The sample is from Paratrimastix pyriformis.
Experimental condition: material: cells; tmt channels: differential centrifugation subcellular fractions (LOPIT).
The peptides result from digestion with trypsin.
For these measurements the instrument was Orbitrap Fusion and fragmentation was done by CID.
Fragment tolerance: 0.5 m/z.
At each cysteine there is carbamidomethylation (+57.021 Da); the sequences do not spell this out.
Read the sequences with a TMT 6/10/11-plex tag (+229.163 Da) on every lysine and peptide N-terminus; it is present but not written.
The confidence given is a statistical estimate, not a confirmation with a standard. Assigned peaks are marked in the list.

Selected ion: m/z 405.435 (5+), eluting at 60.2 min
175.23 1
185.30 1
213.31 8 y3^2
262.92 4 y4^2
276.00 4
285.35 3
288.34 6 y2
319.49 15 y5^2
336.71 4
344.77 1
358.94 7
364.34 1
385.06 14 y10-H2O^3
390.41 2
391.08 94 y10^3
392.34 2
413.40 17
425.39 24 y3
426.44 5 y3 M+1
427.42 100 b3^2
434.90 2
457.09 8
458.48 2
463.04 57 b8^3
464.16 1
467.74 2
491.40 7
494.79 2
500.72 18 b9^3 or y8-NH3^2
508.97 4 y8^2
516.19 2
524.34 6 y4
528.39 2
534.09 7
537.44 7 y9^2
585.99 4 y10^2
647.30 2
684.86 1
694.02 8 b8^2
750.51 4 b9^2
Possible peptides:
#1 EKHPGTYDIVHIR - firm
Modifications: only the fixed ones; Chemical formula: C86[13C]8H149N23[15N]2O24; Backbone bonds with an ion: 7 of 12; From protein: 40S ribosomal protein S4 (PAPYR_1724, A0ABQ8UVP0); Species: Paratrimastix pyriformis; Measured neutral mass: 2022.139 Da; Residues whose order the peaks leave open: E1-H3, T6-D8, I12-R13